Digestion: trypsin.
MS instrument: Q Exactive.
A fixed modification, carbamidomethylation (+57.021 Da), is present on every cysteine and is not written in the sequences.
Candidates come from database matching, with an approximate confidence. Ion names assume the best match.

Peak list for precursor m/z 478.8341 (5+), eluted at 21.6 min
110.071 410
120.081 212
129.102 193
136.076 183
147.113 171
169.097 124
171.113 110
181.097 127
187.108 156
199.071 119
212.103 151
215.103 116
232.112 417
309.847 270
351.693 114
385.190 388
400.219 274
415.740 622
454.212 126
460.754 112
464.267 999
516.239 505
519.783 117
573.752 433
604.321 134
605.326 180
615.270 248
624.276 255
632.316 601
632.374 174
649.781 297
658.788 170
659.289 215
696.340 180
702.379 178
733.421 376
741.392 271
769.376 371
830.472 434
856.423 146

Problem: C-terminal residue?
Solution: That is lysine (K).

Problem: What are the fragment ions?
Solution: 147.113 y1 +K | 632.374 y5 | 733.421 y6 +T | 830.472 y7 +P | 415.740 y7 2+ | 464.267 y8 2+ +P | 309.847 y8 3+ | 632.316 b5 | 769.376 b6 +H | 385.190 b6 2+ | 516.239 b8 2+ +FD | 573.752 b9 2+ +D | 624.276 b10 2+ +T | 129.102 y1-H2O | 519.783 y9-H2O 2+ | 615.270 b10-H2O 2+ | 658.788 b11-H2O 2+ | 604.321 a5 | 110.071 H immonium | 120.081 F immonium | 659.289 b11-H2O 2+ M+1

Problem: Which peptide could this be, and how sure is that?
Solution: NRDFVHFDDTSEPPTETVRK
Estimated probability: 99%
Other candidates: none found

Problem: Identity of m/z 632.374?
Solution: At m/z 632.374 the ion is y5, which denotes the last 5 residues (ETVRK), charge 1+.

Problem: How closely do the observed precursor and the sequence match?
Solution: The calculated m/z is 478.8332, so the error is +1.8 ppm.

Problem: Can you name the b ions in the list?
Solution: b5, b6, b8, b9 and b10.

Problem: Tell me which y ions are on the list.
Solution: y1, y5, y6, y7 and y8.